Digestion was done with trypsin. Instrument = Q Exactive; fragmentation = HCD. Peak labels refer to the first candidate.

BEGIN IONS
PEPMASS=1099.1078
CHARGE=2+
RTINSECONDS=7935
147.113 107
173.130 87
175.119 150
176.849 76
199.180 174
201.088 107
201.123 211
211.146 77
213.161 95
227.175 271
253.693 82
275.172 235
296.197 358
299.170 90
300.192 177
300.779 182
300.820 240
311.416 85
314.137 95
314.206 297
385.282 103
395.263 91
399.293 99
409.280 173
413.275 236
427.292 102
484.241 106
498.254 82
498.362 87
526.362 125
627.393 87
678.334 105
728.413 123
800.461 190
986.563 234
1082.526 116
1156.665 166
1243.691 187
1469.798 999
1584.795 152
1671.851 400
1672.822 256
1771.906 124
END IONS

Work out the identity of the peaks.
y1 (147.113), y3 (275.172), y8 (800.461), y10 (986.563), y12 (1156.665), y13 (1243.691), y15 (1469.798), y17 (1671.851), b2 (227.175), b3 (314.206), b4 (427.292), b5 (526.362), b7 (728.413), y2-NH3 (201.123), b3-H2O (296.197), b4-H2O (409.280), a2 (199.180), a4 (399.293), a5 (498.362), int(LV) (213.161), int(GQL) (299.170), int(SLV) (300.192), int(LSLV) (413.275), int(PESGL) (484.241)

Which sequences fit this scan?
ILSLVSDPESGLSVNGQLIGAK [high]

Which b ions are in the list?
b2, b3, b4, b5 and b7.

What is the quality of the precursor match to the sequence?
Taking 1099.1074 as the calculated m/z, the error equals +0.4 ppm.

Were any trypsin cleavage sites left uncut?
None present.

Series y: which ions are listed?
y1, y3, y8, y10, y12, y13, y15 and y17.